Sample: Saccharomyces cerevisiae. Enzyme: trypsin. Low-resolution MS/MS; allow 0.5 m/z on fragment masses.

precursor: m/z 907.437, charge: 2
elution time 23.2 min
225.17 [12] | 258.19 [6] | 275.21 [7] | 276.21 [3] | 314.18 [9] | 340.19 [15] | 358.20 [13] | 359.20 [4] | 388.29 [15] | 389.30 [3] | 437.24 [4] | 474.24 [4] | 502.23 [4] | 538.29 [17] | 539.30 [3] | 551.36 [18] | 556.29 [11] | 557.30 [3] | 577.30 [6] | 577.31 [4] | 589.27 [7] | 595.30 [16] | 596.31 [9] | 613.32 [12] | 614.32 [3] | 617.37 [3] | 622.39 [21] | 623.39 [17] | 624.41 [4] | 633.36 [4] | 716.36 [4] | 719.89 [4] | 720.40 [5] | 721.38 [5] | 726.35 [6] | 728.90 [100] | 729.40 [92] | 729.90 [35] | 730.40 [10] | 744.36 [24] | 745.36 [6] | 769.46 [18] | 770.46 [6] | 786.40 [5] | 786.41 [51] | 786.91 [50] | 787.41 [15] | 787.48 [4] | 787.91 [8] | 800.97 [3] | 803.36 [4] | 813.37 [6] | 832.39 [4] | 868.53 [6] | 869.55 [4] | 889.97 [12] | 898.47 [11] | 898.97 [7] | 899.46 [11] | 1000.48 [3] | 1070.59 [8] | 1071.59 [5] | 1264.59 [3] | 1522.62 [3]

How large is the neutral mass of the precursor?
Subtract 1.00728 from the m/z and multiply the result by 2: 1812.859 Da.

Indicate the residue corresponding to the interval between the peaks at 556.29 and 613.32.
That is a gap of 57.03, so it matches glycine (G) (residue mass 57.02).

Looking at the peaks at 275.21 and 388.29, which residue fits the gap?
The observed gap, 113.08, agrees with the residue mass of leucine or isoleucine (L/I), 113.08.

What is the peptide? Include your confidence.
1. EIDPTGMSDVFAYIQK - 99%

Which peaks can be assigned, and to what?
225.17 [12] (b2-H2O) | 258.19 [6] (y2-NH3) | 275.21 [7] (y2) | 276.21 [3] (unknown) | 314.18 [9] (unknown) | 340.19 [15] (b3-H2O) | 358.20 [13] (b3) | 359.20 [4] (b3 M+1) | 388.29 [15] (y3) | 389.30 [3] (y3 M+1) | 437.24 [4] (b4-H2O) | 474.24 [4] (unknown) | 502.23 [4] (unknown) | 538.29 [17] (b5-H2O) | 539.30 [3] (unknown) | 551.36 [18] (y4) | 556.29 [11] (b5) | 557.30 [3] (b5 M+1) | 577.30 [6] (unknown) | 577.31 [4] (unknown) | 589.27 [7] (unknown) | 595.30 [16] (b6-H2O) | 596.31 [9] (unknown) | 613.32 [12] (b6) | 614.32 [3] (b6 M+1) | 617.37 [3] (unknown) | 622.39 [21] (y5) | 623.39 [17] (unknown) | 624.41 [4] (unknown) | 633.36 [4] (unknown) | 716.36 [4] (a7) | 719.89 [4] (y13-H2O++) | 720.40 [5] (unknown) | 721.38 [5] (unknown) | 726.35 [6] (b7-H2O) | 728.90 [100] (y13++) | 729.40 [92] (unknown) | 729.90 [35] (unknown) | 730.40 [10] (unknown) | 744.36 [24] (b7) | 745.36 [6] (b7 M+1) | 769.46 [18] (y6) | 770.46 [6] (y6 M+1) | 786.40 [5] (unknown) | 786.41 [51] (y14++) | 786.91 [50] (unknown) | 787.41 [15] (unknown) | 787.48 [4] (unknown) | 787.91 [8] (unknown) | 800.97 [3] (unknown) | 803.36 [4] (a8) | 813.37 [6] (b8-H2O) | 832.39 [4] (unknown) | 868.53 [6] (y7) | 869.55 [4] (y7 M+1) | 889.97 [12] (unknown) | 898.47 [11] (precursor-H2O++) | 898.97 [7] (unknown) | 899.46 [11] (unknown) | 1000.48 [3] (unknown) | 1070.59 [8] (y9) | 1071.59 [5] (y9 M+1) | 1264.59 [3] (unknown) | 1522.62 [3] (unknown)

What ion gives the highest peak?
Peak at m/z 728.90, assigned y13++: the last 13 residues (PTGMSDVFAYIQK), charge 2+.

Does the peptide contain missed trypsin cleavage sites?
There are none.

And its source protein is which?
3-keto-steroid reductase ERG27 (ERG27, Q12452), residues 312 to 327.

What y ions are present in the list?
y2, y3, y4, y5, y6, y7, y9, y13 and y14.